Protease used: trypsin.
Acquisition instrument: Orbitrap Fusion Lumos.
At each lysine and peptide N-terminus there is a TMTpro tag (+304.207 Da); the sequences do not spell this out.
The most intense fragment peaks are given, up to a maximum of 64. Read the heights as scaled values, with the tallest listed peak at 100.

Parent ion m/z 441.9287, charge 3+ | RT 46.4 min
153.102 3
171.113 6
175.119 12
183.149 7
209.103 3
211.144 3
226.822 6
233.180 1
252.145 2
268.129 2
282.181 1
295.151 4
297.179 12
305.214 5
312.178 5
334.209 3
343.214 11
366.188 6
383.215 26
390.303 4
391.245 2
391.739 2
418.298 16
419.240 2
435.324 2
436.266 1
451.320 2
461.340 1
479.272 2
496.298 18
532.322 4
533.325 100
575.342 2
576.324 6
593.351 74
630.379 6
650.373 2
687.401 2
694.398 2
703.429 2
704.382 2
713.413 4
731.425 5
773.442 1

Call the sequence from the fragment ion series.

Precursor: m/z 441.9287; charge: 3+; neutral mass: 1322.764 Da.

y series, reading in from the C-terminus, initial value water plus a proton (19.018):
y1 175.119: +156.101 = R
y2 312.178: +137.059 = H
y3 383.215: +71.037 = A
y4 496.298: +113.083 = L/I
y5 593.351: +97.053 = P
y6 694.398: +101.047 = T
Beyond the last y ion, up to the whole peptide (MH+): 629.37 = a gap (residues unknown)

The b series goes from the N-terminus, and its starting value is a proton (1.007):
b1 418.298: +417.291 = L/I with the terminal +304.21
b2 533.325: +115.027 = D
b3 630.379: +97.054 = P
b4 731.425: +101.046 = T

Result: LDPTPIAHR, 1322.763 Da (calculated). The ladders do not distinguish L from I.

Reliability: very high, 99%
Ion assignments: b2 at 533.325, y5 at 593.351, y3 at 383.215, y4 at 496.298, b1 at 418.298, y1 at 175.119, y5 2+ at 297.179, int. PI-CO at 183.149, b3 at 630.379, y3-NH3 at 366.188, y5-NH3 at 576.324, whole tag at 305.214, b4 at 731.425, y2 at 312.178, y2-NH3 at 295.151, a1 at 390.303, b4-H2O at 713.413, int. AH at 209.103, int. PI at 211.144, a4 at 703.429, int. PIAH at 419.240, y6 at 694.398, y4-NH3 at 479.272, int. PIA at 282.181, y7-H2O at 773.442